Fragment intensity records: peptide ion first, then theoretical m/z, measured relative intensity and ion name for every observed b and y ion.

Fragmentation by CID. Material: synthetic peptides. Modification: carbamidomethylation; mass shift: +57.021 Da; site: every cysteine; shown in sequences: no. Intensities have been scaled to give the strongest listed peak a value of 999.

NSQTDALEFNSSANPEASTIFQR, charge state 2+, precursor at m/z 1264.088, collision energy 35
450.246 130 y3
546.215 20 b5
563.330 50 y4
617.253 20 b6
664.378 80 y5
730.337 40 b7
751.410 230 y6
822.447 170 y7
859.379 60 b8
951.489 30 y8
1006.448 60 b9
1048.542 999 y9
1120.491 60 b10
1162.585 380 y10
1163.551 210 y21²⁺
1207.067 10 y22²⁺
1207.523 80 b11
1233.622 150 y11
1294.555 20 b12
1320.654 180 y12
1365.592 70 b13
1407.686 220 y13
1479.635 280 b14
1521.729 250 y14
1668.798 310 y15
1705.730 50 b16
1776.767 70 b17
1797.840 220 y16
1863.799 30 b18
1910.924 70 y17
1964.847 20 b19
1981.961 50 y18

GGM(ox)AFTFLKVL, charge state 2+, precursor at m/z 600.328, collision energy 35
231.170 180 y2
262.086 20 b3
333.123 30 b4
359.265 210 y3
360.736 30 y6²⁺
469.789 90 y8²⁺
472.349 70 y4
480.191 160 b5
485.247 290 b9²⁺
534.781 999 b10²⁺
543.307 50 y9²⁺
571.818 20 y10²⁺
581.239 70 b6
619.418 80 y5
720.465 170 y6
728.307 60 b7
841.391 370 b8
867.534 70 y7
938.571 40 y8
969.486 490 b9
1068.555 290 b10

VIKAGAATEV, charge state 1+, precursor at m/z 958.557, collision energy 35
341.255 30 b3
412.292 140 b4
469.313 60 b5
540.350 170 b6
547.272 10 y6
611.388 390 b7
618.309 120 y7
712.435 280 b8
746.404 460 y8
841.478 999 b9
859.488 180 y9

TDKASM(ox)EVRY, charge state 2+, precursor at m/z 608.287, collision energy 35
217.082 10 b2
338.182 140 y2
345.177 70 b3
416.214 240 b4
437.251 290 y3
500.250 999 y8²⁺
503.246 40 b5
517.750 360 b9²⁺
557.763 130 y9²⁺
566.293 80 y4
650.281 30 b6
713.329 80 y5
779.324 100 b7
800.361 470 y6
871.398 420 y7
878.392 50 b8
999.493 30 y8